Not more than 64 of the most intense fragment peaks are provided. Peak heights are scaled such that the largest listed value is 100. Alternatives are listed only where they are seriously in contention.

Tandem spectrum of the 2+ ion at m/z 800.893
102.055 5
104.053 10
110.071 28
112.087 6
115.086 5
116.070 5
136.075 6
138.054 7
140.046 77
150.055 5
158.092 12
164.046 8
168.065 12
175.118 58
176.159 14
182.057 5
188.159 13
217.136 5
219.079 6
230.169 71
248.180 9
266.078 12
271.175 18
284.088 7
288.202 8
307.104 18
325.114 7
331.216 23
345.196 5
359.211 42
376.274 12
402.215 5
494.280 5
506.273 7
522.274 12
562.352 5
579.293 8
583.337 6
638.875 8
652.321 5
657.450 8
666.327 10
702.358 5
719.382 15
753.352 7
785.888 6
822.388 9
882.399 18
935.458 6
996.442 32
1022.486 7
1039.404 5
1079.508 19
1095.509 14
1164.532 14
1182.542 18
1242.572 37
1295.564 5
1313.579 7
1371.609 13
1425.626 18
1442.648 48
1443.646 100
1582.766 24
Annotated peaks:
mz,ion
230.17,cleaved tag
175.12,y1
359.21,b1
1242.57,y11
996.44,b7
331.22,a1
1079.51,y10
882.40,b6
271.18,y2-NH3
1182.54,b9
719.38,y6
1095.51,b8
1164.53,b9-H2O
522.27,b2
158.09,y1-NH3
666.33,b4
104.05,imm(M)
579.29,b3
288.20,y2
1313.58,b10
753.35,b5
1022.49,y9
506.27,y4
935.46,y8
112.09,imm(R-NH3)
136.08,imm(Y)
219.08,SM internal
402.22,y3-NH3
494.28,a2
702.36,y6-NH3
1295.56,b10-H2O
102.06,imm(E)
ID: [TMT6plex]-EYGSSENVSMLR
Match confidence: 0.99
Not ruled out: n/a
Elemental formula: C64[13C]4H110N17[15N]O24S
Monoisotopic mass: 1599.7766 Da
Explained intensity: 50%
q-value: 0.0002
Protein's organism: Nematostella vectensis
Observed mass: 1599.771 Da
Stretches of unproven order: none

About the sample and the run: The sample was sourced from Nematostella vectensis. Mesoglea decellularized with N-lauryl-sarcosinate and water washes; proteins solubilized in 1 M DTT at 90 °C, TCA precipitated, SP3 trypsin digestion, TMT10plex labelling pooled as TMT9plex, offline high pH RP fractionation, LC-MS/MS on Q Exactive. Sample conditions: material: decellularized mesoglea (extracellular matrix). The protein sample was treated with trypsin for digestion. The peptides were measured on Q Exactive.